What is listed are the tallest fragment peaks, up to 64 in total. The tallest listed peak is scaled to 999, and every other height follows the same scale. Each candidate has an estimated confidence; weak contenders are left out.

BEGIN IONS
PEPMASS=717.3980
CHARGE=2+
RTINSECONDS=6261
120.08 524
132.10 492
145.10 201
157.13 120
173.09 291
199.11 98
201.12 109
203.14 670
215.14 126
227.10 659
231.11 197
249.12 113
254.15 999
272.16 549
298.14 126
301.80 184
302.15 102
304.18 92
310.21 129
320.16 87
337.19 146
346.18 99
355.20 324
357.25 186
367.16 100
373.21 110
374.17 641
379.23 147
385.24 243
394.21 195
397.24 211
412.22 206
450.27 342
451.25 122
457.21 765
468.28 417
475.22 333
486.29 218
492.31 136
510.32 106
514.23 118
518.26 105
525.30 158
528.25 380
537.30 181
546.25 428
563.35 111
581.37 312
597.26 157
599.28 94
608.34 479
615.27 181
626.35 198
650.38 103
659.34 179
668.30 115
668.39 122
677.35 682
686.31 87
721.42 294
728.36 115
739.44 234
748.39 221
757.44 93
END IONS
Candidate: ASLLTLSAPEFTAL [99%]
Elemental formula: C66H108N14O21; Monoisotopic mass: 1432.7813 Da; Matched intensity: 51%; Protein: Catalase-peroxidase (katG, A0A8S8ZXI8); Position in protein: 578-591; Protein's organism: Sordaria macrospora; Order not fixed by the main ion series: A1-L3, L6-S7, P9-E10
Interpreted peaks: {"imm. F": 120.08, "y_1": 132.10, "y_2": 203.14, "b_3-H2O": 254.15, "b_3": 272.16, "APE internal": 298.14, "FTA-H2O internal": 302.15, "y_3": 304.18, "FTA internal": 320.16, "a_4": 357.25, "TLSA internal": 373.21, "PEF internal": 374.17, "b_4": 385.24, "y_4": 451.25, "b_5-H2O": 468.28, "PEFT internal": 475.22, "b_5": 486.29, "PEFTA internal": 546.25, "b_6-H2O": 581.37, "y_6-H2O": 659.34, "b_7-H2O": 668.39, "y_6": 677.35, "b_8-H2O": 739.44, "y_7": 748.39, "b_8": 757.44}

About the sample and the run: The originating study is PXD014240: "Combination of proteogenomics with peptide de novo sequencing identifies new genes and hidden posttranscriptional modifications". This sample is of Sordaria macrospora origin. Sample conditions: strain: R19027 (wild type); genotype: wild type; genome: PRJNA391581; material: mycelium; time: 7 days; medium: BMM liquid medium; method: trypsin digestion, pH 8. The digestion used trypsin.